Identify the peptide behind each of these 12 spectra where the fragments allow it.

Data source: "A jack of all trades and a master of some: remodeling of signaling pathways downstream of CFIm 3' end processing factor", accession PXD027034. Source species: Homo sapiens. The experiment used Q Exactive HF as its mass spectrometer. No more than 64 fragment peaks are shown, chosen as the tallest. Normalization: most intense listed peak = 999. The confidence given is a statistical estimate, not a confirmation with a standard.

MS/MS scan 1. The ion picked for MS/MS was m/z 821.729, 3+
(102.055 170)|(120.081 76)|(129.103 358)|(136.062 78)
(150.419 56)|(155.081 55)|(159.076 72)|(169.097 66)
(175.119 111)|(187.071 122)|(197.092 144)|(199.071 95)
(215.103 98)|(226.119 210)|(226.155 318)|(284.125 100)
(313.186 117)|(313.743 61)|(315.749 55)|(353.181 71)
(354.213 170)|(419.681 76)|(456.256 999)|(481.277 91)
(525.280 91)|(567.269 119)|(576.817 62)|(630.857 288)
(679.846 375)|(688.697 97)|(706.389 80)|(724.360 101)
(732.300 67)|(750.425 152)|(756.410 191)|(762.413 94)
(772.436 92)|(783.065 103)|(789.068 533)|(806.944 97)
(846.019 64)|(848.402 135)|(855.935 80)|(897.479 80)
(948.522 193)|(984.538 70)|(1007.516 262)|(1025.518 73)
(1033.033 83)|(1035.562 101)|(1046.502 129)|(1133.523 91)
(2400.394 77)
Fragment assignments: 175.119 is y1; 456.256 is y4; 848.402 is y7; 1046.502 is y9; 1133.523 is y10; 567.269 is y10 2+; 679.846 is y12 2+; 215.103 is b2; 525.280 is y5-H3PO4; 750.425 is y7-H3PO4; 948.522 is y9-H3PO4; 1035.562 is y10-H3PO4; 630.857 is y12-H3PO4 2+; 772.436 is y15-H3PO4 2+; 855.935 is y16-H3PO4 2+; 197.092 is b2-H2O; 284.125 is b3-H2O; 724.360 is b7-H3PO4; 1007.516 is b10-H3PO4; 789.068 is precursor-H3PO4 3+; 226.119 is internal PQ; 226.155 is internal PK; 313.186 is internal PKS; 354.213 is internal PQK
Likeliest peptide: [Acetyl]-ATSPQKS[Phospho]PSVPKSPTPKS[Phospho]PPSR
Probability: 90%
Other contenders: [Acetyl]-ATS[Phospho]PQKSPSVPKSPTPKS[Phospho]PPSR, probability 5%
The fragments leave the site open.
Elemental formula: C100H169N29O39P2 | Calculated monoisotopic mass: 2462.1608 Da | Cleavages seen: 7 of 21

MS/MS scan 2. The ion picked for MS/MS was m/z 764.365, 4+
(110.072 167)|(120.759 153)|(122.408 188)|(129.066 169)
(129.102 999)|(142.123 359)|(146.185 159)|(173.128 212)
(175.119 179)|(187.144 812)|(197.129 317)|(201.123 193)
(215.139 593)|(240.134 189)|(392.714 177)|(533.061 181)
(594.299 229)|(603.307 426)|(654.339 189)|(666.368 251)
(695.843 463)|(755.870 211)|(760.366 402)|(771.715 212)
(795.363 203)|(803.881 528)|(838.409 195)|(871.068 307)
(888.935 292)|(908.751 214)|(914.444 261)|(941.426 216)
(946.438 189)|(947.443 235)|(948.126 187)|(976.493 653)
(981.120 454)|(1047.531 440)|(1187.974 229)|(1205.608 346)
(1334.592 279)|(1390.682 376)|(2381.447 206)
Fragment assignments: none
Likeliest peptide: no reliable match

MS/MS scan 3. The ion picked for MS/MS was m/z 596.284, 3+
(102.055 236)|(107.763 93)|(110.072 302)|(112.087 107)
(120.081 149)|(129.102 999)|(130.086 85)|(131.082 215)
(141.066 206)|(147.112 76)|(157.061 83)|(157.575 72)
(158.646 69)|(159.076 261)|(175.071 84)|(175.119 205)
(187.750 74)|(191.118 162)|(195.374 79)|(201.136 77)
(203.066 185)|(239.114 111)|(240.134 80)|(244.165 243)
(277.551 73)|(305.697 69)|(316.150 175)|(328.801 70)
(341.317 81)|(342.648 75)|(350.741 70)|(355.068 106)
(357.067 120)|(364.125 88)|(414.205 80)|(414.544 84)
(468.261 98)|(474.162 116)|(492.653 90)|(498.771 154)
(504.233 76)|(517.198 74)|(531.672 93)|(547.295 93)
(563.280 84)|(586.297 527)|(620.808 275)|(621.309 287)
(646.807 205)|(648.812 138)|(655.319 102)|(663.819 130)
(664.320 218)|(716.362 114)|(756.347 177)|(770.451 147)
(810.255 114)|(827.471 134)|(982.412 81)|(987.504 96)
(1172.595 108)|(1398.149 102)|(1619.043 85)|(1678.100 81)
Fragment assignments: none
Likeliest peptide: unassigned

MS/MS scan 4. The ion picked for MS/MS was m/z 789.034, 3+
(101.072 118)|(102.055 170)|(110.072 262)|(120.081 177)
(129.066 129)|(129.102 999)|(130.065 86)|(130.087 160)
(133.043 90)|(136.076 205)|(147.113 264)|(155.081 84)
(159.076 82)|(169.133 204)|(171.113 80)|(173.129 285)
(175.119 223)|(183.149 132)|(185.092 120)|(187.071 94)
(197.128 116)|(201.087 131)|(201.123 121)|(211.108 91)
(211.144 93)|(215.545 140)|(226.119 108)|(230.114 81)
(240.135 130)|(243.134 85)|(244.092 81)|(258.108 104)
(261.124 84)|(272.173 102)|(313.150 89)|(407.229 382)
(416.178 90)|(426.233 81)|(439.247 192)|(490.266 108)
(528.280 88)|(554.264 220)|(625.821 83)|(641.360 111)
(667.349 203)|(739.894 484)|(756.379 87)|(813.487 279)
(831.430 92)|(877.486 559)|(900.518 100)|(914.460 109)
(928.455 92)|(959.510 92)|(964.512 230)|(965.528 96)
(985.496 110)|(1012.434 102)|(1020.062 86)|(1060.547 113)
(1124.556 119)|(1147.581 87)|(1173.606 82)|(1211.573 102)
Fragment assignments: 147.113 is y1; 407.229 is y3; 554.264 is y4; 667.349 is y5; 877.486 is y7; 439.247 is y7 2+; 964.512 is y8; 1124.556 is y9; 1211.573 is y10; 1012.434 is b10; 129.102 is y1-H2O; 130.087 is y1-NH3; 490.266 is y4-CH4SO; 813.487 is y7-CH4SO; 900.518 is y8-CH4SO; 1060.547 is y9-CH4SO; 1147.581 is y10-CH4SO; 528.280 is b6-H3PO4; 641.360 is b7-H3PO4; 914.460 is b10-H3PO4; 985.496 is b11-H3PO4; 756.379 is precursor-H3PO4 3+; 230.114 is internal AAS; 258.108 is internal GEA; 102.055 is imm(E); 133.043 is imm(C(cam)); 136.076 is imm(Y); 965.528 is y8 iso1
Likeliest peptide: S[Phospho]KSTAALSGEAASC[Carbamidomethyl]SPIIM[Oxidation]PYK
Probability: 60%
Other contenders: SKS[Phospho]TAALSGEAASC[Carbamidomethyl]SPIIM[Oxidation]PYK, probability 20%; SKST[Phospho]AALSGEAASC[Carbamidomethyl]SPIIM[Oxidation]PYK, probability 15%
The fragments leave the site open.

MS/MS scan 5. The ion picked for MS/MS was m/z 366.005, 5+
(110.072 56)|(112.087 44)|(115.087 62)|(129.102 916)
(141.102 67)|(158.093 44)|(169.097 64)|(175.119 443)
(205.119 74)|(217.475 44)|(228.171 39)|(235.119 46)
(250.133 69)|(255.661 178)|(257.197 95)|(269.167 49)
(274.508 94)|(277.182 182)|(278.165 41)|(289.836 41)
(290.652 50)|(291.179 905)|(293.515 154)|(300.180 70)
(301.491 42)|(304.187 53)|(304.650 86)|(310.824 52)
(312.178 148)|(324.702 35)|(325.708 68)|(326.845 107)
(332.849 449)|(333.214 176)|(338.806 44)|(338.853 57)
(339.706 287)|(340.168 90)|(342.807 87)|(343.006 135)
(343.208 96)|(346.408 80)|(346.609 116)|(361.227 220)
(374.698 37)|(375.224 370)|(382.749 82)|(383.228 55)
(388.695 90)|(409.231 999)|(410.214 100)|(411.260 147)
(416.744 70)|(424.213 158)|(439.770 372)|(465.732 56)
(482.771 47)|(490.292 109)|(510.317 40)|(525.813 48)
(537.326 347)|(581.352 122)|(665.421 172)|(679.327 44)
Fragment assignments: none
Likeliest peptide: no confident match

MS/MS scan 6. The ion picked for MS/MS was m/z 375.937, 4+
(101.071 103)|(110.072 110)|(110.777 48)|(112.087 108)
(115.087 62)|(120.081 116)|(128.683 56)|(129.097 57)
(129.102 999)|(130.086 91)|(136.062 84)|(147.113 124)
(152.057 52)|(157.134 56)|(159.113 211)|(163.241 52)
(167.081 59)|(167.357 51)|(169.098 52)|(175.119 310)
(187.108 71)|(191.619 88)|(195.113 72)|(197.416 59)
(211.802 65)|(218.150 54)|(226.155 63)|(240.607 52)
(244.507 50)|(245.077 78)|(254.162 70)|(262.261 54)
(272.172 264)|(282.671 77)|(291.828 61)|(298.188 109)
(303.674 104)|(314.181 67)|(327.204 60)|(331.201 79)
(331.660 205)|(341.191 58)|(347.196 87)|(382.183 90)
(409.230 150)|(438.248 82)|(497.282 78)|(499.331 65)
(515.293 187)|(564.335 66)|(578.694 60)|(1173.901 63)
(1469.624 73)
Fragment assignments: none
Likeliest peptide: no confident match

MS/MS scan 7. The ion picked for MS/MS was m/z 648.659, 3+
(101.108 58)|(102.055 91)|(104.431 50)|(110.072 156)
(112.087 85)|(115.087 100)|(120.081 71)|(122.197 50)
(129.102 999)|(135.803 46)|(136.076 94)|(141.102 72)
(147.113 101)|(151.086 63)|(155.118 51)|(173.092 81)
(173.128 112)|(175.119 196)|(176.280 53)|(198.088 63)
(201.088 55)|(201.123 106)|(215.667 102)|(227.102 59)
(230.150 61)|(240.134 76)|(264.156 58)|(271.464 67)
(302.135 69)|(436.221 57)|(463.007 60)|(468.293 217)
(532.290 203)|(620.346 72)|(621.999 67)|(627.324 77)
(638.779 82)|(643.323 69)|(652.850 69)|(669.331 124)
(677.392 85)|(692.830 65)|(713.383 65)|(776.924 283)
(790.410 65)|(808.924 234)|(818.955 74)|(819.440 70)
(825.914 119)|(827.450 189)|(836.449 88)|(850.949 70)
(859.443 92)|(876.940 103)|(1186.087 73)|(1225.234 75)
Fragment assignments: none
Likeliest peptide: unidentified

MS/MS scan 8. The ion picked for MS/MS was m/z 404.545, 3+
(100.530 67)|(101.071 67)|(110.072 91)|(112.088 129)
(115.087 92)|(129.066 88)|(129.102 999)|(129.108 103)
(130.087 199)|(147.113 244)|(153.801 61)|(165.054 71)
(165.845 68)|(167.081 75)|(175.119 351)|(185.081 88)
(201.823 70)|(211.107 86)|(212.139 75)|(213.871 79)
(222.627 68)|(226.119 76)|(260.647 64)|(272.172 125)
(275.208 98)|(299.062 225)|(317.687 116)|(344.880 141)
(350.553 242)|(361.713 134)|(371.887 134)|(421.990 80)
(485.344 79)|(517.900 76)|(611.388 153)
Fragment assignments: none
Likeliest peptide: no confident match

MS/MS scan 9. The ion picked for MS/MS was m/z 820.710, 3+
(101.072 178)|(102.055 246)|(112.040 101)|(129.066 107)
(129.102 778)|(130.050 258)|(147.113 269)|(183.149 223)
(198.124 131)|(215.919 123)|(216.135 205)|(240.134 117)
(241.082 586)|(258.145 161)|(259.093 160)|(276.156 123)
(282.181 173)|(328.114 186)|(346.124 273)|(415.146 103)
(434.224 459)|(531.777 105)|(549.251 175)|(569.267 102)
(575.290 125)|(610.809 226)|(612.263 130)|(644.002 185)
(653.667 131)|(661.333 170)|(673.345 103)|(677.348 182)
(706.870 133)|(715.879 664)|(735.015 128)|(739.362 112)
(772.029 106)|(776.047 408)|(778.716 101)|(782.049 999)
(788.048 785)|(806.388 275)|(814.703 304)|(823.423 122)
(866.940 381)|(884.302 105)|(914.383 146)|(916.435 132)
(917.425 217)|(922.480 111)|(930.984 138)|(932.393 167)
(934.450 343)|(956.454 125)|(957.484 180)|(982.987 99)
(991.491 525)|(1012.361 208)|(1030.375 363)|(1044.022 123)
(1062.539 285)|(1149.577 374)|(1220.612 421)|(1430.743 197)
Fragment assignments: 147.113 is y1; 276.156 is y2; 434.224 is y4; 549.251 is y5; 677.348 is y6; 806.388 is y7; 934.450 is y8; 1062.539 is y9; 531.777 is y9 2+; 1149.577 is y10; 575.290 is y10 2+; 1220.612 is y11; 610.809 is y11 2+; 1430.743 is y13; 715.879 is y13 2+; 823.423 is y15 2+; 866.940 is y16 2+; 930.984 is y17 2+; 130.050 is b1; 259.093 is b2; 346.124 is b3; 1030.375 is b9; 129.102 is y1-H2O; 258.145 is y2-H2O; 916.435 is y8-H2O; 917.425 is y8-NH3; 706.870 is y13-H2O 2+; 922.480 is y17-NH3 2+; 241.082 is b2-H2O; 328.114 is b3-H2O; 415.146 is b4-H3PO4; 884.302 is b8-H2O; 932.393 is b9-H3PO4; 1012.361 is b9-H2O; 102.055 is a1; 788.048 is precursor-H3PO4 3+; 814.703 is precursor-H2O 3+; 198.124 is internal SK-H2O; 216.135 is internal SK; 282.181 is internal PLA; 101.072 is imm(Q)
Likeliest peptide: [Acetyl]-SESS[Phospho]SKSSQPLASKQEKDGTEK
Probability: 40%
Other contenders: [Acetyl]-SESSS[Phospho]KSSQPLASKQEKDGTEK, probability 40%; [Acetyl]-SES[Phospho]SSKSSQPLASKQEKDGTEK, probability 15%
The fragments leave the site open.

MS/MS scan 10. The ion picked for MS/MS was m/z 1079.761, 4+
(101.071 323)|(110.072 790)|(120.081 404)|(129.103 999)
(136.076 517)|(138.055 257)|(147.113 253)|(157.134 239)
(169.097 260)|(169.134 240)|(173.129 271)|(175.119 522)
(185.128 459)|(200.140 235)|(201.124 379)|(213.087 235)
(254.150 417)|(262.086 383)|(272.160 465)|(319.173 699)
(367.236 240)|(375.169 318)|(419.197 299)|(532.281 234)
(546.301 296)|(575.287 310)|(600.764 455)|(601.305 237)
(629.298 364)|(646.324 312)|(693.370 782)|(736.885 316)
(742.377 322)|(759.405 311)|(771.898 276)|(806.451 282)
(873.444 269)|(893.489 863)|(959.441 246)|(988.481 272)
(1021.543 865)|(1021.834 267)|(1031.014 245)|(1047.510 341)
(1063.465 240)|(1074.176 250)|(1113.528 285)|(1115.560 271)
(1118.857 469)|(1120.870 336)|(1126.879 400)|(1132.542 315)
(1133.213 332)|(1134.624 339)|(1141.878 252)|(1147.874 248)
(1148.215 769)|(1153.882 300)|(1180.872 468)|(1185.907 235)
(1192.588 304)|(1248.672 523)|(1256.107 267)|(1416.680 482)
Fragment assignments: none
Likeliest peptide: none found

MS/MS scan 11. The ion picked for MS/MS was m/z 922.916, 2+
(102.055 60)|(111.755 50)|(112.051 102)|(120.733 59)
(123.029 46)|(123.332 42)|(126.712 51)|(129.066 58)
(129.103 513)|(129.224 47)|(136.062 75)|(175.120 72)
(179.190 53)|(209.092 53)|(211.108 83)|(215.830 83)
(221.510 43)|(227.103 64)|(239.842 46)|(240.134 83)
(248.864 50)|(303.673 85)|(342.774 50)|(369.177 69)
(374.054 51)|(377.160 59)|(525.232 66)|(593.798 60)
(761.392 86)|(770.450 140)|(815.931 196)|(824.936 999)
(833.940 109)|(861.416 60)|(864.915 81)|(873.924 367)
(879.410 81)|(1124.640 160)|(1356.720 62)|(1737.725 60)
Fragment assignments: none
Likeliest peptide: no confident match

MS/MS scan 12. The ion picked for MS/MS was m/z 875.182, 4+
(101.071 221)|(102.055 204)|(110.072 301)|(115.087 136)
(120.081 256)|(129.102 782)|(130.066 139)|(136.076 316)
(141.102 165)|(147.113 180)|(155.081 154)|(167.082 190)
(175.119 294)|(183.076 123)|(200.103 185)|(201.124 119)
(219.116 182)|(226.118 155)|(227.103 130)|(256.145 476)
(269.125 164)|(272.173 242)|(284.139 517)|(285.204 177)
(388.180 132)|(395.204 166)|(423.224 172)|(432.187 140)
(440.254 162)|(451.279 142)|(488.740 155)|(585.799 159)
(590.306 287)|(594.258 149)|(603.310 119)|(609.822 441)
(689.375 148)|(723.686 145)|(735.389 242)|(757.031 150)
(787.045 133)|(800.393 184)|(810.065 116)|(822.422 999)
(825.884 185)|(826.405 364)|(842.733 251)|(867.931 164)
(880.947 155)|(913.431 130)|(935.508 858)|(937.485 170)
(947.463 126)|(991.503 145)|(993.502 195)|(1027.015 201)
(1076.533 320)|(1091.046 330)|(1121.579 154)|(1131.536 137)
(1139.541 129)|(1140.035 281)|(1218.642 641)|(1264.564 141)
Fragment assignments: none
Likeliest peptide: no reliable match